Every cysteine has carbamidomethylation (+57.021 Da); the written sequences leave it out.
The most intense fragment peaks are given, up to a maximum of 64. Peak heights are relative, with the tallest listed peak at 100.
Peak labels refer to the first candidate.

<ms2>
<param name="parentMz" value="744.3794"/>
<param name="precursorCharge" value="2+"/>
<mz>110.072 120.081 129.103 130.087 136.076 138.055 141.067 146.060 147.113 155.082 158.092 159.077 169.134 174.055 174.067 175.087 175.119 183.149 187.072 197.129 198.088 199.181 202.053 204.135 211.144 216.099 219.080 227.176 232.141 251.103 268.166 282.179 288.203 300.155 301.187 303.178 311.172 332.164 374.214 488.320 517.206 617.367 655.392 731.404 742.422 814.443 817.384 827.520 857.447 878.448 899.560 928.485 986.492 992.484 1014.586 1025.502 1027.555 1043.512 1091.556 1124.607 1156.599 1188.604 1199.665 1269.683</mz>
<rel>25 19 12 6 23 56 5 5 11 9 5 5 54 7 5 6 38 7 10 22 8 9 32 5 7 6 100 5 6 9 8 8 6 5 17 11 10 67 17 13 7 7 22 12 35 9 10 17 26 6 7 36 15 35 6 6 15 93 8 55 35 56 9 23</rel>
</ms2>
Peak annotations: {"y10": 1188.604, "y10-CH4SO": 1124.607, "y1": 175.119, "y8-CH4SO": 928.485, "y8": 992.484, "y9-CH4SO": 1027.555, "y4": 488.320, "y6": 731.404, "b2": 187.072, "y7-CH4SO": 814.443, "y9": 1091.556, "y5": 617.367, "y2": 288.203, "y7": 878.448, "b3": 300.155, "a2": 159.077, "y1-NH3": 158.092}
Best hit: ADIPVNM[+15.9949]NESLLR
Estimated confidence: near certain, 99%
Competing matches: none found
Formula: C62H106N18O22S
Explained intensity: 26%
Backbone bonds with an ion: 10 of 12
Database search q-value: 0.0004

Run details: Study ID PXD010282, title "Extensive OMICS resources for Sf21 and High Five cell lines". The study's record names Spodoptera frugiperda and Trichoplusia ni. Enzymatic digestion was performed using trypsin. Fragment peaks have been charge-reduced to 1+ wherever their charge could be determined.